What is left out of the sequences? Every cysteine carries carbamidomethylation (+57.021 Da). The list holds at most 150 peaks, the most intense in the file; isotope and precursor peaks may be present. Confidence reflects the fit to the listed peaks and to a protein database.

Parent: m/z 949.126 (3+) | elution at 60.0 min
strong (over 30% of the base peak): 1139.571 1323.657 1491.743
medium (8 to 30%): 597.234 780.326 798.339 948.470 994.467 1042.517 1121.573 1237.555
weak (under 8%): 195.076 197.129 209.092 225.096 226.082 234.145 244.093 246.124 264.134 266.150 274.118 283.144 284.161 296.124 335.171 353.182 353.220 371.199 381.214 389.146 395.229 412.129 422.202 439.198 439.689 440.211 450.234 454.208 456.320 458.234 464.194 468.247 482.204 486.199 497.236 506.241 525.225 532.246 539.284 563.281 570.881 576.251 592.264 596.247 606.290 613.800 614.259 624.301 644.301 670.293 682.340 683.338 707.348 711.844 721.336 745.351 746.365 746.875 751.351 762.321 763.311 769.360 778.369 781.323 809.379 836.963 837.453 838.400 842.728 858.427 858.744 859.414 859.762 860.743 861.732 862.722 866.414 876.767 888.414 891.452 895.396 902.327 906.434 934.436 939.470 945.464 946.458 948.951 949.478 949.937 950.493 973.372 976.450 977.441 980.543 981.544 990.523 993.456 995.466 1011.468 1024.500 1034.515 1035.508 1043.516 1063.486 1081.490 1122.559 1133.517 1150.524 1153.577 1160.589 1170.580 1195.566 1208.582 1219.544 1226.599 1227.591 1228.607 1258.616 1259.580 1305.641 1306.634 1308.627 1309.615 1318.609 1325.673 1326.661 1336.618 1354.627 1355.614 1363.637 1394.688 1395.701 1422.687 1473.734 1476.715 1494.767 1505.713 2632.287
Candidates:
* QPSWDPSPVSSSVPAPSPPSITADSHSK: 99%
Mods: none
Chemical formula: C124H189N33O44
Calculated monoisotopic mass: 2844.3566 Da
Share of listed intensity explained: 71%
Bonds covered: 19 of 27
What each peak is:
197.129 internal-PV
209.092 b2-NH3
225.096 internal-SH
234.145 y2
246.124 internal-SW-CO
266.150 internal-PAP
274.118 internal-SW
284.161 internal-SPV
296.124 b3-NH3
353.182 internal-PAPS
371.199 y3
381.214 internal-PSPV
389.146 internal-SWD
395.229 internal-PPSI
450.234 internal-PAPSP
458.234 y4
468.247 internal-PSPVS
482.204 b4-NH3
486.199 internal-PSWD
596.247 b5-H2O
597.234 b5-NH3
613.800 y12²⁺
614.259 b5
644.301 y6
745.351 y7
746.365 y15²⁺
780.326 b7-H2O
781.323 b7-H2O M+1
798.339 b7
858.427 y8
895.396 b8
906.434 y27³⁺
945.464 y9
976.450 b9-H2O
994.467 b9
995.466 b9 M+1
1042.517 y10
1043.516 y10 M+1
1063.486 b10-H2O
1081.490 b10
1121.573 y11-H2O
1122.559 y11-NH3
1139.571 y11
1150.524 b11-H2O
1208.582 y12-H2O
1226.599 y12
1237.555 b12-H2O
1258.616 y25-NH3²⁺
1305.641 y13-H2O
1306.634 y13-H2O M+1
1323.657 y13
1336.618 b13-H2O
1354.627 b13
1394.688 y14
1395.701 y14 M+1
1473.734 y15-H2O
1491.743 y15
1505.713 b15-NH3

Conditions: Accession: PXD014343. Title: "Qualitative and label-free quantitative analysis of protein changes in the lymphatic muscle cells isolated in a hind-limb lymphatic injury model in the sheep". The biological source of the sample is Ovis aries. The sample: material: primary lymphatic muscle cells (cultured); medium: DMEM high glucose with 10% fetal bovine serum; pooling: cells pooled from three sheep by leg of origin. Proteins were proteolysed with trypsin. MS instrument: Q Exactive.